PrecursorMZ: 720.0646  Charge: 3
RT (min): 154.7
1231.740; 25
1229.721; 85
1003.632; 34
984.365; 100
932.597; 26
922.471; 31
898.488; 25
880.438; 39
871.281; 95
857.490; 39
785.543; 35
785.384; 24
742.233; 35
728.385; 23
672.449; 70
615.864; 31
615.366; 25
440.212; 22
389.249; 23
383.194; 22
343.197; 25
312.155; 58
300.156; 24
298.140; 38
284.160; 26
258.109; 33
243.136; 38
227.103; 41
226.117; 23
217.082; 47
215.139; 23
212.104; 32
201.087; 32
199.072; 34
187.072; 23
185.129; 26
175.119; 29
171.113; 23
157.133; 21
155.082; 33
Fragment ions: 1229.721 (y11) | 672.449 (y6) | 312.155 (b3-H2O) | 217.082 (b2) | 298.140 (APE internal) | 199.072 (b2-H2O) | 1003.632 (y9) | 258.109 (AEG internal) | 615.864 (y11++ isotope) | 932.597 (y8) | 343.197 (LASA internal) | 615.366 (y11++) | 300.156 (EGL internal) | 389.249 (y3) | 383.194 (b4-H2O)
Best candidate: ESIAEGLASAPEAFIGLLK[Carbamidomethyl]GK - 0.35
Measured neutral mass: 2157.172 Da

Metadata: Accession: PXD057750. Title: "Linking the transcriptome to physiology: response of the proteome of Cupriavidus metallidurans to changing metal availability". Origin (species): Cupriavidus metallidurans CH34. Recorded for this sample: medium: Tris-buffered mineral salt medium with sodium gluconate. Cleaved with trypsin. Spectra from Orbitrap Exploris 480, fragmentation method HCD.